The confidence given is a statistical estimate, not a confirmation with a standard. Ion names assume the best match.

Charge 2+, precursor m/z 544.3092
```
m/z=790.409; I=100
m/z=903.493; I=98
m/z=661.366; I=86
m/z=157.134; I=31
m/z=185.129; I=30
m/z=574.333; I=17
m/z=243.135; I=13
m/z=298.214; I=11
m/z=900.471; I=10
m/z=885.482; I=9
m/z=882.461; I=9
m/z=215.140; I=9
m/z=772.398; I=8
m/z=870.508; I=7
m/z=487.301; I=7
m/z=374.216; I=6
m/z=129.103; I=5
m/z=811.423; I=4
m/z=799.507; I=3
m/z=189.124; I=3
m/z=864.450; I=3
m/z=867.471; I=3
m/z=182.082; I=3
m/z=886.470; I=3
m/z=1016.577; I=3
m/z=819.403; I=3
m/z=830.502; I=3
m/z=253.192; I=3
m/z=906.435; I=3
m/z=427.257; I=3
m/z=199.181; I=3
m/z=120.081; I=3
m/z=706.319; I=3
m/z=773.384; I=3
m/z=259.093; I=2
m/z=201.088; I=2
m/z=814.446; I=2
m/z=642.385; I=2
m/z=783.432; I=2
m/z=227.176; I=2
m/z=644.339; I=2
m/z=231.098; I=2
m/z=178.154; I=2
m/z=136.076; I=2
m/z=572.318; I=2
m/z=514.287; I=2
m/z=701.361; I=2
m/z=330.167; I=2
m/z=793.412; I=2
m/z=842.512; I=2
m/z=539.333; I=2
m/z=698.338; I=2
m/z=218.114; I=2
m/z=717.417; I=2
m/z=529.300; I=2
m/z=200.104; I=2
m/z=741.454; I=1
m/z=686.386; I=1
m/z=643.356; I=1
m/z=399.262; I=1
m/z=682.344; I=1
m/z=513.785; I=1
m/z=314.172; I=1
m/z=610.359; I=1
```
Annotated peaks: y_2+ (218.114); y_3+ (374.216); y_4+ (487.301); y_5+ (574.333); y_6+ (661.366); y_7+ (790.409); y_8+ (903.493); y_9+ (1016.577); b_2+ (185.129); b_3+ (298.214); b_4+ (427.257); b_5+ (514.287); b_8+ (870.508); y_2-H2O+ (200.104); y_2-NH3+ (201.088); y_6-H2O+ (643.356); y_6-NH3+ (644.339); y_7-H2O+ (772.398); y_7-NH3+ (773.384); y_8-H2O+ (885.482); y_8-NH3+ (886.470); a_2+ (157.134); a_4+ (399.262); a_8+ (842.512); int(LL-CO) (199.181); int(LE-CO) (215.140); int(LL) (227.176); int(LE) (243.135); int(LES) (330.167)
Peptide: ALLESSLRQA [near certain]
Molecular formula: C46H82N14O16; Monoisotopic mass: 1086.6033 Da; Precursor mass error: +0.5 ppm; Share of listed intensity explained: 83%; Backbone bonds with an ion: 8 of 9; Measured neutral mass: 1086.604 Da

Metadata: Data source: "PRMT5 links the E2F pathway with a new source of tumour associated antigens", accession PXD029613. The material is from Homo sapiens. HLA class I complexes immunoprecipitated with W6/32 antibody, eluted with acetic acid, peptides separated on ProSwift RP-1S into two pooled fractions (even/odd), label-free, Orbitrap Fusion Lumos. The peptides went into the measurement without being digested by a protease. The experiment used Orbitrap Fusion Lumos as its mass spectrometer.